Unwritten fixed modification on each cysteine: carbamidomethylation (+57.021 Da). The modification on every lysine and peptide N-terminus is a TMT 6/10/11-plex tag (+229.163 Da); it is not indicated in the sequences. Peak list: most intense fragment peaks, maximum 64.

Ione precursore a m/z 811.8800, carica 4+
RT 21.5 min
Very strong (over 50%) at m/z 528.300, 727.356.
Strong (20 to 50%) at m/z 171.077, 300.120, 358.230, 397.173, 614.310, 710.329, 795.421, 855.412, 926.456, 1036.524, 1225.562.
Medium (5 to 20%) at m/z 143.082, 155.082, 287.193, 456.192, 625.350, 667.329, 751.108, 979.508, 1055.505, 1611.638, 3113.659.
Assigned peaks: 143.082 (internal-P[Oxidation]G-CO); 155.082 (internal-GP); 171.077 (internal-P[Oxidation]G); 287.193 (b1); 300.120 (internal-P[Oxidation]GE); 358.230 (b2); 397.173 (internal-PP[Oxidation]GE); 456.192 (internal-P[Oxidation]GPMG); 528.300 (b4); 614.310 (y6); 625.350 (b5); 710.329 (y7-NH3); 727.356 (y7); 795.421 (b7); 855.412 (y9); 926.456 (y10); 979.508 (b9); 1036.524 (b10); 1055.505 (y11); 1225.562 (y13)
Top hit: GAP[Oxidation]GPP[Oxidation]GPSGPQGFTGPP[Oxidation]GEP[Oxidation]GEAGAP[Oxidation]GPMGPR (35%) or another sequence or form (65%)

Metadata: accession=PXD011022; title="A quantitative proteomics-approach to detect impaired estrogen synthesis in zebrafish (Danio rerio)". Organism(s): Danio rerio. Sample details: material: testis; time: 21 days exposure. Proteins were cut into peptides with trypsin. Instrument: Q Exactive.